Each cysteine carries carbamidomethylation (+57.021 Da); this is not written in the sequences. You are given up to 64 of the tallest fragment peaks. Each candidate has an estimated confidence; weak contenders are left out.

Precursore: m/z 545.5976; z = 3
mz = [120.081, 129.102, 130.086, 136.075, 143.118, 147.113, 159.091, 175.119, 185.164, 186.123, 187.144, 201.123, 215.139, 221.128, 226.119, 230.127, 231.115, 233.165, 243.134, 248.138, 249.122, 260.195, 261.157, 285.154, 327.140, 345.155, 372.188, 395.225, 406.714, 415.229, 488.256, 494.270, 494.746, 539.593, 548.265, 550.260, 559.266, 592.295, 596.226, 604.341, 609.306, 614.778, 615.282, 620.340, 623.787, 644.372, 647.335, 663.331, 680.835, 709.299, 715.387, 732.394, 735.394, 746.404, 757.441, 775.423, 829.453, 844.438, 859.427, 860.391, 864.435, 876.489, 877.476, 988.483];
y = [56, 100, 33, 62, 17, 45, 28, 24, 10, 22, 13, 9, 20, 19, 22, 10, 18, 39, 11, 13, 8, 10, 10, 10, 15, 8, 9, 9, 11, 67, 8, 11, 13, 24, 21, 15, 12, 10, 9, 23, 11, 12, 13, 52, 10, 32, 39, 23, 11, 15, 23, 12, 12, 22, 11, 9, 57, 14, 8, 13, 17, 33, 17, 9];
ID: QFLEESSGHPQTFK 90%
PTMs: none
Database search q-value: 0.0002
Observed mass: 1633.771 Da
Order not shown by the fragments: Q1-L3, S6-H9, P10-Q11, T12-F13
Labelled peaks:
- 120.081: F immonium
- 129.102: y1-H2O
- 130.086: y1-NH3
- 147.113: y1
- 248.138: a2
- 372.188: b3-NH3
- 395.225: y3
- 494.746: y9++
- 539.593: prec-H2O+++
- 550.260: y10-H2O++
- 559.266: y10++
- 614.778: y11-H2O++
- 615.282: y11-H2O++ isotope
- 620.340: y5
- 623.787: y11++
- 988.483: y9
Further peaks fit a co-eluting peptide: ASWVVGEQSK (2+), giving b3 345.155, y5 548.265, y6 647.335, y7 746.404

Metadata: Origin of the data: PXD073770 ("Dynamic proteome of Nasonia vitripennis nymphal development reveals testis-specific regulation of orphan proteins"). Derived from Nasonia vitripennis. Proteins were proteolysed with trypsin. The instrument used was Q Exactive HF.